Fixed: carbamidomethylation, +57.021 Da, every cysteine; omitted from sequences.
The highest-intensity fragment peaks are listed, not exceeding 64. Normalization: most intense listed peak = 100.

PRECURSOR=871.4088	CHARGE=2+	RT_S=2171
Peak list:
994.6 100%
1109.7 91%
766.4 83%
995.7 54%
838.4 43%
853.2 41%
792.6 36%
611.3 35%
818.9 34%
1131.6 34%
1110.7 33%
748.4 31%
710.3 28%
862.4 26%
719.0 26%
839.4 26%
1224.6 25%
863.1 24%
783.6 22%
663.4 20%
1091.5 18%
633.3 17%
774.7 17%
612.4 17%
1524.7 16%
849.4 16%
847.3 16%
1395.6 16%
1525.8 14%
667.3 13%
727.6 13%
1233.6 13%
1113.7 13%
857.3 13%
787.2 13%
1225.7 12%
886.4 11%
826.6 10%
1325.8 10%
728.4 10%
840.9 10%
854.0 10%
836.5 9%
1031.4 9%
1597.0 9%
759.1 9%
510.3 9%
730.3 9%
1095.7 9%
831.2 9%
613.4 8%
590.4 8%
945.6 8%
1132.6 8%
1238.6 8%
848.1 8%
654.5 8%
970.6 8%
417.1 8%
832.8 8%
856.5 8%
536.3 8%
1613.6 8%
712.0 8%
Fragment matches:
- y4, 510.3
- y5, 611.3
- y6, 710.3
- y7, 838.4
- y9, 994.6
- y10, 1109.7
- y11, 1224.6
- y12, 1325.8
- y12 2+, 663.4
- y14 2+, 792.6
- b4, 417.1
- b6, 633.3
- b7, 748.4
- b11, 1131.6
- b13, 1395.6
- b14, 1524.7
- y12-H2O 2+, 654.5
- y13-H2O 2+, 719.0
- y15-H2O 2+, 818.9
- b7-H2O, 730.3
- b9-H2O, 886.4
- prec-H2O 2+, 862.4
- y5 iso1, 612.4
- y7 iso1, 839.4
- y9 iso1, 995.7
- y10 iso1, 1110.7
- b11 iso1, 1132.6
- y11 iso1, 1225.7
- b14 iso1, 1525.8
Call: SAEETDN(+0.98)GVKVTYEAK
Est. probability: 0.99
Elemental formula: C73H116N18O31; Monoisotopic mass: 1740.8054 Da; Mass error: -1.3 ppm; Share of listed intensity explained: 62%; Observed mass: 1740.803 Da

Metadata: Origin (species): Staphylococcus aureus subsp. aureus str. Newman. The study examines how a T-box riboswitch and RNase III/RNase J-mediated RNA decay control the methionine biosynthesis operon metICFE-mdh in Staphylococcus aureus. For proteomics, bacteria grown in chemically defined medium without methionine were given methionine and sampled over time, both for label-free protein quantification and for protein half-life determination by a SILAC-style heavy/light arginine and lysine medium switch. The sample: strain: Newman; material: cells; medium: chemically defined medium without methionine; treatment: methionine addition after methionine deprivation; dose: 10 mM methionine; time: 60 min after methionine addition; method: Orbitrap Elite, label-free. Enzyme used for proteolysis: trypsin. Fragmentation used: CID. Expect fragment mass errors of up to 0.5 m/z.